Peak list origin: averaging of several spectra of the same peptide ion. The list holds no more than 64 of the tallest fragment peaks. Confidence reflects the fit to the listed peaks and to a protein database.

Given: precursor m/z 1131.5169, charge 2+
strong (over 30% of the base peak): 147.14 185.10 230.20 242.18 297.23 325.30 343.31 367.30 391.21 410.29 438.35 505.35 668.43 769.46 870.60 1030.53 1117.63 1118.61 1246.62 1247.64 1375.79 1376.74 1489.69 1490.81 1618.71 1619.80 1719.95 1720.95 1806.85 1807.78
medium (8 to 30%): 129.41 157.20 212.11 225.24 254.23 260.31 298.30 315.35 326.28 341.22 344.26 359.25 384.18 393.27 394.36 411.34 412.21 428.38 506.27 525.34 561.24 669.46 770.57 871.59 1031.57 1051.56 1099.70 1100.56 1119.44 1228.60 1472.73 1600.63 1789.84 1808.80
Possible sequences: {"LAGTLSTENEESC(+57.02)TTYNMLK": "99%"}
Modifications: carbamidomethylation on C13 | Backbone bonds with an ion: 18 of 19 | Order taken from the database: L1-A2
Fragment matches:
  147.14 y1 +K
  260.31 y2 +L
  391.21 y3 +M
  505.35 y4 +N
  668.43 y5 +Y
  769.46 y6 +T
  870.60 y7 +T
  1030.53 y8 +C(+57.02)
  1117.63 y9 +S
  1246.62 y10 +E
  1375.79 y11 +E
  1489.69 y12 +N
  1618.71 y13 +E
  1719.95 y14 +T
  1806.85 y15 +S
  185.10 b2 +LA
  242.18 b3 +G
  343.31 b4 +T
  1228.60 y10-H2O
  1472.73 y12-NH3
  1789.84 y15-NH3
  225.24 b3-NH3
  325.30 b4-H2O
  438.35 b5-H2O
  525.34 b6-H2O
  157.20 a2
  315.35 a4
  428.38 a5
  506.27 y4 M+1
  669.46 y5 M+1
  770.57 y6 M+1
  871.59 y7 M+1
  1031.57 y8 M+1
  1118.61 y9 M+1
  1247.64 y10 M+1
  1376.74 y11 M+1
  1490.81 y12 M+1
  1619.80 y13 M+1
  1720.95 y14 M+1
  1807.78 y15 M+1

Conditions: Taxon: Zea mays. Precursors were fragmented using HCD. Fragment m/z values are accurate only to about 0.5.